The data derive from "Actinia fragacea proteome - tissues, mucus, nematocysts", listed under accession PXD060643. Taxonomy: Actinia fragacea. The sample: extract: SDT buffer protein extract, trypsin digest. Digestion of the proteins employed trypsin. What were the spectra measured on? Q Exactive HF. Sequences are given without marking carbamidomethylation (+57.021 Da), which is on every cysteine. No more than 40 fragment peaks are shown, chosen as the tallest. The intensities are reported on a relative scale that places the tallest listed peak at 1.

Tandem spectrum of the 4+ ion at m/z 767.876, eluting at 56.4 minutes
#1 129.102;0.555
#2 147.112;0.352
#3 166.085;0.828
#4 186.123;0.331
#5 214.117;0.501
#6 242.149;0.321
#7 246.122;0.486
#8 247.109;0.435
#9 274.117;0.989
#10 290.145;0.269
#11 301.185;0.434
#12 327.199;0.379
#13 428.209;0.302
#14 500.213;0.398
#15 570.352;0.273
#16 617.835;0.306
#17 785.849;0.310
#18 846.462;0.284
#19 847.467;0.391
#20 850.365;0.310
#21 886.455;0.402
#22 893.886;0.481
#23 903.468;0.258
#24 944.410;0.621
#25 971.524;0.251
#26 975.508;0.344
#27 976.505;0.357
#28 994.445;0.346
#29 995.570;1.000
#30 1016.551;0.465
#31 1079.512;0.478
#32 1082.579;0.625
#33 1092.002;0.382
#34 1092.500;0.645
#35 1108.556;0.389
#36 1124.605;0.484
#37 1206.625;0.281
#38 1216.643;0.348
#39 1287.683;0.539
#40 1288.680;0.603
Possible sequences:
* SWLLEKEPVVTSEDYGKDEDSAQAMLK (prob. 90%)
PTMs: none | Formula: C134H210N32O48S | Calculated monoisotopic mass: 3067.4696 Da | Intensity explained: 35% | Cleavages seen: 8 of 26 | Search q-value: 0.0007 | Order taken from the database: S1-W2, L3-E7, P8-V9, D14-L26
Peak labels:
129.10 → y1-H2O
147.11 → y1
246.12 → a2
274.12 → b2
785.85 → y14^2
850.37 → y15^2
886.46 → b7
893.89 → y16^2
944.41 → y17^2
1082.58 → b9
1092.00 → y20^2
1092.50 → y20^2 13C